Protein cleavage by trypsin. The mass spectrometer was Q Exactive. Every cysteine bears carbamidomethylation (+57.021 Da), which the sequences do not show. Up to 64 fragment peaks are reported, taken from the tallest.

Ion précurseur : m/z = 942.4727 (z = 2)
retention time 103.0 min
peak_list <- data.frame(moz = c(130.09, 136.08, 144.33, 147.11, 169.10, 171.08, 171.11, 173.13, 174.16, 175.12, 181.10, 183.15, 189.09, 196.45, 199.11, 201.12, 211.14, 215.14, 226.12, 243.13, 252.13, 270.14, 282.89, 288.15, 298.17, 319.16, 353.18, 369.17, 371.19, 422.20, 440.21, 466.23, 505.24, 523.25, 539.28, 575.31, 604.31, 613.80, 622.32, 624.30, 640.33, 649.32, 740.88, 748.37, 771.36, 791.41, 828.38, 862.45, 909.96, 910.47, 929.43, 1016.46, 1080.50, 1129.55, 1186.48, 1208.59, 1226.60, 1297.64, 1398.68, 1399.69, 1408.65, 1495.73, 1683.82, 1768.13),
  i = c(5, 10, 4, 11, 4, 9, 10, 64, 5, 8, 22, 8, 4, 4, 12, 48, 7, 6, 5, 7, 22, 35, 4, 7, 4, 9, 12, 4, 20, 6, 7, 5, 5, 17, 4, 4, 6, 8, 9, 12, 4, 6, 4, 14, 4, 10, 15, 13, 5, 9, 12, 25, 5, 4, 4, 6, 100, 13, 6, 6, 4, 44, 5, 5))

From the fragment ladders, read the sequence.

A precursor at m/z 942.4727 with charge 2+ means a neutral mass of 1882.931 Da.

y ions, from the C-terminus, starting at water plus a proton (19.018):
y1 147.11: +128.09 = K
y3 319.16: +172.05 = a gap that may be D + G (this step gives no order)
y4 466.23: +147.07 = F
y5 523.25: +57.02 = G
y6 624.30: +101.05 = T
y7 771.36: +147.06 = F
y8 828.38: +57.02 = G
y9 929.43: +101.05 = T
y10 1016.46: +87.03 = S
y11 1129.55: +113.09 = L/I
y12 1226.60: +97.05 = P
y13 1297.64: +71.04 = A
y14 1398.68: +101.04 = T
y15 1495.73: +97.05 = P
y17 1683.82: +188.09 = a gap that may be S + T (this step gives no order)
The last y ion falls 200.12 short of MH+, which corresponds to a gap that may be L/I + S, or T + V (this step gives no order)

The b series is read from the N-terminus and starts from a proton (1.007):
b2 201.12: +200.11 = a gap that may be L/I + S, or T + V (this step gives no order)
b3 288.15: +87.03 = S

Between the cleavages of b 288.15 and y 1495.73, by the precursor mass: 101.07 = T

These steps get as far as {200.11}STPTAPLSTGFTGF{172.05}K, leaving the gaps open. L stands for leucine or isoleucine, which have the same mass.

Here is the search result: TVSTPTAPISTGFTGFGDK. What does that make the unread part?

Gap 200.11 -> TV (200.116)
Gap 172.05 -> GD (172.048)
Calculated mass 1882.931 Da; observed 1882.931 Da.

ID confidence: 0.99
Ion assignments:
130.09 → y1-NH3
147.11 → y1
169.10 → int(AP)
171.08 → int(ST-H2O)
171.11 → int(TP-CO)
173.13 → a2
181.10 → int(TP-H2O)
183.15 → int(PI-CO)
189.09 → int(ST)
199.11 → int(TP)
201.12 → b2
211.14 → int(PI)
270.14 → b3-H2O
288.15 → b3
298.17 → int(PIS)
319.16 → y3
371.19 → b4-H2O
466.23 → y4
505.24 → y5-H2O
523.25 → y5
613.80 → y12 2+
624.30 → y6
640.33 → b7-H2O
649.32 → y13 2+
748.37 → y15 2+
771.36 → y7
828.38 → y8
929.43 → y9
1016.46 → y10
1129.55 → y11
1208.59 → y12-H2O
1226.60 → y12
1297.64 → y13
1398.68 → y14
1399.69 → y14 isotope
1495.73 → y15
1683.82 → y17